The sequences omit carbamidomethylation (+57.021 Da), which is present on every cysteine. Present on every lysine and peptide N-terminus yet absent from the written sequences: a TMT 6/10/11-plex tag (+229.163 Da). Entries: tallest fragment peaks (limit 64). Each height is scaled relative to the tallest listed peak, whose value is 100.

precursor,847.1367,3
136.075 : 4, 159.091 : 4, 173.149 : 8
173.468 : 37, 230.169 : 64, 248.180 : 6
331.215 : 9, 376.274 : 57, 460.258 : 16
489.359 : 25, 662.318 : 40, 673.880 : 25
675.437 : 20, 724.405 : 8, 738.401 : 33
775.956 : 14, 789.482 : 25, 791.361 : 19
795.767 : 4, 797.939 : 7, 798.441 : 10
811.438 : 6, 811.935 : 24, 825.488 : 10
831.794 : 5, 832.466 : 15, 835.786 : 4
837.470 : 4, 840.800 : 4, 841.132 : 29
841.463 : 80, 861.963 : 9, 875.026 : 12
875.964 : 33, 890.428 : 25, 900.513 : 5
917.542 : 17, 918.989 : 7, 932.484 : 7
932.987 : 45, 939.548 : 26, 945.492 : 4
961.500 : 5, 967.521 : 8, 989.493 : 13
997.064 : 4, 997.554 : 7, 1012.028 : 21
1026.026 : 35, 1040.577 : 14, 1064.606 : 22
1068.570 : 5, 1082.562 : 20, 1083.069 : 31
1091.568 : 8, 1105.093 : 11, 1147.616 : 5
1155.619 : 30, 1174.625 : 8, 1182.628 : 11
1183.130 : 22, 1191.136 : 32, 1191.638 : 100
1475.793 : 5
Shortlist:
* TESDEVVKEFQNWIK | almost certain
Elemental formula: C107[13C]12H186N23[15N]3O34; Monoisotopic mass: 2538.3938 Da; Mass error: -2.2 ppm; Share of listed intensity explained: 67%; Bonds covered: 14 of 14; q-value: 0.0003
What each peak is: 159.09 imm W, 230.17 tag ion, 331.22 b(1)+, 376.27 y(1)+, 460.26 b(2)+, 489.36 y(2)+, 662.32 b(4)+, 673.88 b(8)++, 675.44 y(3)+, 738.40 b(9)++, 775.96 y(8)++, 789.48 y(4)+, 791.36 b(5)+, 811.94 b(10)++, 825.49 y(9)++, 841.13 precursor-H2O+++, 841.46 precursor-NH3+++, 875.03 y(10)++, 875.96 b(11)++, 890.43 b(6)+, 900.51 y(5)-NH3+, 917.54 y(5)+, 932.99 b(12)++, 939.55 y(11)++, 961.50 a(7)+, 989.49 b(7)+, 997.06 y(12)++, 1026.03 b(13)++, 1040.58 y(13)++, 1064.61 y(6)+, 1082.56 b(14)++, 1083.07 b(14)++ M+1, 1105.09 y(14)++, 1475.79 b(9)+

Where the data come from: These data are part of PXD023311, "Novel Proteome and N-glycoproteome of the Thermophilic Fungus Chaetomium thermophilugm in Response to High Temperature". Sample from Thermochaetoides thermophila. The sample: strain: CGMCC 3.17990; material: mycelium; medium: CCM medium; time: 3 days growth; temperature: 30, 50 and 55 °C mixed in one TMT set; fraction: 18. The proteins had been digested by trypsin. Note that the data were acquired on Q Exactive Plus with HCD fragmentation.